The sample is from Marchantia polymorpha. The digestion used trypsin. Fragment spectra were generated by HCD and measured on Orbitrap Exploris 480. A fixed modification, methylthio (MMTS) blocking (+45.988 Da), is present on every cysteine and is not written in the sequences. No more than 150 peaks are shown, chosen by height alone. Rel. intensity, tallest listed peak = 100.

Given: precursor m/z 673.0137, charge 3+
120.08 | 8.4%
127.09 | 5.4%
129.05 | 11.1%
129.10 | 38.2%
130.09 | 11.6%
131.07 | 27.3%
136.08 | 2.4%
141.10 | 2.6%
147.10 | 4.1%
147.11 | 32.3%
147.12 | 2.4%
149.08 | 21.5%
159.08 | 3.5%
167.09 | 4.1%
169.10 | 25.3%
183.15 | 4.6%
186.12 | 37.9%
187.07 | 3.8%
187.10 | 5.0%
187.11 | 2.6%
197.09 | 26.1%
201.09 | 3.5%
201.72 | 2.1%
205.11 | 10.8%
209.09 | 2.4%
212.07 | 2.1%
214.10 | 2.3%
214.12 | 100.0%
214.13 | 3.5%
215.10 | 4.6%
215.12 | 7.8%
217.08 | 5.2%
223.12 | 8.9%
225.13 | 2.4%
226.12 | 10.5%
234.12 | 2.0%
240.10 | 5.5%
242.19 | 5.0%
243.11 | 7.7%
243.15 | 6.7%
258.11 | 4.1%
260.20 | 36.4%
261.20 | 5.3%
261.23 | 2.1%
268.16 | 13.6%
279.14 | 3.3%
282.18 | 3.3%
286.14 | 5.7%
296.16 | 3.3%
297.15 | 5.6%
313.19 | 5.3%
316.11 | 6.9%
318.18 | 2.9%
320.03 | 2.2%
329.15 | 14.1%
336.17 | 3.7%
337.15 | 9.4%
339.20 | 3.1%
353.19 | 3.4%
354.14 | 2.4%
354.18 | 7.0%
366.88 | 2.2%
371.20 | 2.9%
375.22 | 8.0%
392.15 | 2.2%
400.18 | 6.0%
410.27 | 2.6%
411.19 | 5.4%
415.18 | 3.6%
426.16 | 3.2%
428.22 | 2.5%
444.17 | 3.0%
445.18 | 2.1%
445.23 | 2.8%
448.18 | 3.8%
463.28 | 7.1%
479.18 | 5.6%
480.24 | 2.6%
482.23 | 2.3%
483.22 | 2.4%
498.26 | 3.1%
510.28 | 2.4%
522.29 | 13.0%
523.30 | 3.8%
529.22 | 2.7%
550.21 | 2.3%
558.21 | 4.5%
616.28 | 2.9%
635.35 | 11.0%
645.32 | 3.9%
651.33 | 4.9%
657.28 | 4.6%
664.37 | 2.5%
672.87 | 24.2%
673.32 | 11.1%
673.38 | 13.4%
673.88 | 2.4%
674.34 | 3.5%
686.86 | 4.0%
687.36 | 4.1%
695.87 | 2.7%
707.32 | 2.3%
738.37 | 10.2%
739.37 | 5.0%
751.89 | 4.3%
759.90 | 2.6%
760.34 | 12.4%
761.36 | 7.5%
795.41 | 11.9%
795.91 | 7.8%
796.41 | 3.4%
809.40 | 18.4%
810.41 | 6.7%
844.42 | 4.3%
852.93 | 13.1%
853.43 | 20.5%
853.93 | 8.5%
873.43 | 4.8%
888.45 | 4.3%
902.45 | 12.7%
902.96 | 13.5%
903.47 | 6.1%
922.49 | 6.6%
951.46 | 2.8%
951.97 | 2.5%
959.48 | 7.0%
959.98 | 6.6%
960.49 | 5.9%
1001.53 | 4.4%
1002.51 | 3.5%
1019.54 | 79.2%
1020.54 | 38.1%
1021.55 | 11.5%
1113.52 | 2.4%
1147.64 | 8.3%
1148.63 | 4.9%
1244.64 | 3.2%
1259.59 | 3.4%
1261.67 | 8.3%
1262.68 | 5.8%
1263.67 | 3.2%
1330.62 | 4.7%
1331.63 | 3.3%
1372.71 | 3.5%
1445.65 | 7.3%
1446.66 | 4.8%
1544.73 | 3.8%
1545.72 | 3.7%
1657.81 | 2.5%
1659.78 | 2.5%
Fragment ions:
y1+ +K 147.11
y2+ +I 260.20
y3+ +D 375.22
y4+ +F 522.29
y5+ +E 651.33
y6+ +S 738.37
y7+ +A 809.40
y8+ +L 922.49
y9+ +P 1019.54
y9++ 510.28
y10+ +K 1147.64
y11+ +N 1261.67
y13++ +EQ 759.90
y14++ +A 795.41
y15++ +D 852.93
y16++ +V 902.45
y17++ +N 959.48
b2+ +VN 214.12
b3+ +V 313.19
b4+ +D 428.22
y1-H2O+ 129.10
y1-NH3+ 130.09
y2-H2O+ 242.19
y9-H2O+ 1001.53
y9-NH3+ 1002.51
y11-NH3+ 1244.64
y12-NH3+ 1372.71
y12-NH3++ 686.86
y15-NH3++ 844.42
b2-NH3+ 197.09
b3-NH3+ 296.16
b4-NH3+ 411.19
a2+ 186.12
int AS 159.08
int DA 187.07
int VD-CO 187.11
int AE 201.09
int VD 215.10
int SE 217.08
int EQ-H2O 240.10
int QN 243.11
int NK 243.15
int EQ 258.11
int PLA 282.18
int VDA 286.14
int DAE 316.11
int NVD 329.15
int QNK 371.20
int EFD 392.15
int NVDA 400.18
int KPLA 410.27
int VDAE 415.18
int DAEQ 444.17
int SEFD 479.18
int PLASE 498.26
int PLASEF 645.32
imm. F 120.08
b2+ isotope 215.12
y2+ isotope 261.20
y4+ isotope 523.30
y12-NH3++ isotope 687.36
y6+ isotope 739.37
y14++ isotope 795.91
y14++ 2nd isotope 796.41
y7+ isotope 810.41
y15++ isotope 853.43
y15++ 2nd isotope 853.93
y16++ isotope 902.96
y16++ 2nd isotope 903.47
y17++ isotope 959.98
y17++ 2nd isotope 960.49
y9+ isotope 1020.54
y9+ 2nd isotope 1021.55
y10+ isotope 1148.63
y11+ isotope 1262.68
y11+ 2nd isotope 1263.67
Proposed peptide: VNVDAEQNKPLASEFDIK (0.99)
Modified residues: none
Monoisotopic mass: 2016.0164 Da
Matched intensity: 66%
Backbone bonds with an ion: 16 of 17
From protein: Protein disulfide-isomerase (Mp_3g15650, A0AAF6B162)
Position in protein: 95-112
Organism: Marchantia polymorpha
Observed mass: 2016.019 Da